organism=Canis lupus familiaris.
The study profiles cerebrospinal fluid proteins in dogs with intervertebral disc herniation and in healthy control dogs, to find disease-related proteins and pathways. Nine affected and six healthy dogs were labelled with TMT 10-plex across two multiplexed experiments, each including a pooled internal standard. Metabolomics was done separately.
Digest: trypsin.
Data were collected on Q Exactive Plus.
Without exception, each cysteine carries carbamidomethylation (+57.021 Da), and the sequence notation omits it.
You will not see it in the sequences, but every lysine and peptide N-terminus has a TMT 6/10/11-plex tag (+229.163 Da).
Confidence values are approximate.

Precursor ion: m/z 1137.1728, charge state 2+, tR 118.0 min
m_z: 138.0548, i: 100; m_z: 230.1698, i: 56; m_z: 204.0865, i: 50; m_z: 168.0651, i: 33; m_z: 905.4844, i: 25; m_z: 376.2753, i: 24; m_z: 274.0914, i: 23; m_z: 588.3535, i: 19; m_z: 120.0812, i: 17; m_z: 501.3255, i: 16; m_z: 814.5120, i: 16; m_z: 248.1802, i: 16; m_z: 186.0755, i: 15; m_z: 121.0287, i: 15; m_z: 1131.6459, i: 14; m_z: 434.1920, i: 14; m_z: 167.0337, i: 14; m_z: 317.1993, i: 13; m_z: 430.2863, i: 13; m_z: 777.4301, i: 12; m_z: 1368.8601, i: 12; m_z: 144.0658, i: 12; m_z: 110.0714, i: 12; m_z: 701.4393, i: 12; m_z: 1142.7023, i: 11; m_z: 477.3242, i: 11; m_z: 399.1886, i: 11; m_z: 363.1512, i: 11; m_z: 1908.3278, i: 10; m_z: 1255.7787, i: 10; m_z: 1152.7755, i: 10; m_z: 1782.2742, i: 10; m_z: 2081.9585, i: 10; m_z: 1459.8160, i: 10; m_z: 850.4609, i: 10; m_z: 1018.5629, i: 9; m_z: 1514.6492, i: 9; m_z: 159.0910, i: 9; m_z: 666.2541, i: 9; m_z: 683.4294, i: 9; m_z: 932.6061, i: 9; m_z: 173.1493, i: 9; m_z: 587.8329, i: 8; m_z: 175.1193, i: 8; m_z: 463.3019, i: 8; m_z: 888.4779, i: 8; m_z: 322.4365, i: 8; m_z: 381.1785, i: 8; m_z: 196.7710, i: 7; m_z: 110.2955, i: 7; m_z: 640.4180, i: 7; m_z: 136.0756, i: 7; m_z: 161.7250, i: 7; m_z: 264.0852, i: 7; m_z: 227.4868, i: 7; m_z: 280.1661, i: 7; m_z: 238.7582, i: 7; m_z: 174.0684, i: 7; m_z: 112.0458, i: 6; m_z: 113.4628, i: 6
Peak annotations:
376.2753 → y1 +K
477.3242 → y2 +T
777.4301 → y5 +GEN
905.4844 → y7 +GA
1018.5629 → y8 +L
1131.6459 → y9 +L
1459.8160 → y12 +TQV
317.1993 → b1 +S
430.2863 → b2 +I
501.3255 → b3 +A
588.3535 → b4 +S
701.4393 → b5 +L
814.5120 → b6 +L
1142.7023 → b9 +TQV
1255.7787 → b10 +L
1368.8601 → b11 +L
888.4779 → y7-NH3
683.4294 → b5-H2O
230.1698 → intact tag
Call: SIASLLTQVLLGAGENTK
Estimated probability: 0.99
Error: -4.3 ppm
Cleavages seen: 12 of 17
Protein: Serpin family G member 1 (SERPING1, A0A8P0NZC4)
Species: Canis lupus
Cleavage: one end was not made by the enzyme
Residues the ladder does not order: T7-V9, G12-A13, G14-N16